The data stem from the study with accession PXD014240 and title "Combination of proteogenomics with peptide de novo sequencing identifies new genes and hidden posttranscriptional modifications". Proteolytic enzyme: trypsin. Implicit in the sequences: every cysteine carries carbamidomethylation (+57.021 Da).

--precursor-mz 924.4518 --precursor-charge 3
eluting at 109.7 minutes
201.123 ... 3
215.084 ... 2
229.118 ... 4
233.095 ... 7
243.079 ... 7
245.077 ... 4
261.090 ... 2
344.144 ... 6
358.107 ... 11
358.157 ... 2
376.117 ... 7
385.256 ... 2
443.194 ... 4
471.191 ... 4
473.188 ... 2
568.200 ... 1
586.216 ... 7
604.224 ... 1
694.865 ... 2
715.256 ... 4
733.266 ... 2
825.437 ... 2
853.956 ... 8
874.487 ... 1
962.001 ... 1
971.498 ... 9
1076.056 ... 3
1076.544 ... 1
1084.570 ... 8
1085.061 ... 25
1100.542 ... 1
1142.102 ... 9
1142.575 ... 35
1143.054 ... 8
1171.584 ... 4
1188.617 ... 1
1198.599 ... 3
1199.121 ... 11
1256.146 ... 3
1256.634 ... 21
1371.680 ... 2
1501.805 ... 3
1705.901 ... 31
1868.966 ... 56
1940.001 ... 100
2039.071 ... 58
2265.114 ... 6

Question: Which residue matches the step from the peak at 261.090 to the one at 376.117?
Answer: The distance between the peaks is 115.027, which fits the residue mass of aspartate (D), 115.027.

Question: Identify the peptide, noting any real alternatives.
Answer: EMDLDEVAYGFLTVANETMTRPIR
ID confidence: firm

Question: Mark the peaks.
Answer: 201.123 internal-TV; 229.118 internal-DL; 233.095 a2; 243.079 b2-H2O; 245.077 internal-DE; 261.090 b2; 344.144 internal-DLD; 358.107 b3-H2O; 358.157 internal-LDE; 376.117 b3; 385.256 y3; 471.191 b4-H2O; 473.188 internal-DLDE; 586.216 b5-H2O; 604.224 b5; 694.865 y12^2; 715.256 b6-H2O; 733.266 b6; 874.487 y7; 962.001 y17-NH3^2; 1076.056 y19-NH3^2; 1084.570 y19^2; 1100.542 y9-NH3; 1171.584 y10-NH3; 1188.617 y10; 1198.599 y21^2; 1256.146 y22^2; 1371.680 y12-NH3; 1501.805 y13; 1705.901 y15; 1868.966 y16; 1940.001 y17; 2039.071 y18; 2265.114 y20-H2O

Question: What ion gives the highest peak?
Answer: The ion at m/z 1940.001 is y17, corresponding to the last 17 residues (AYGFLTVANETMTRPIR), charge 1+.

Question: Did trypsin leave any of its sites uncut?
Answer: None were missed.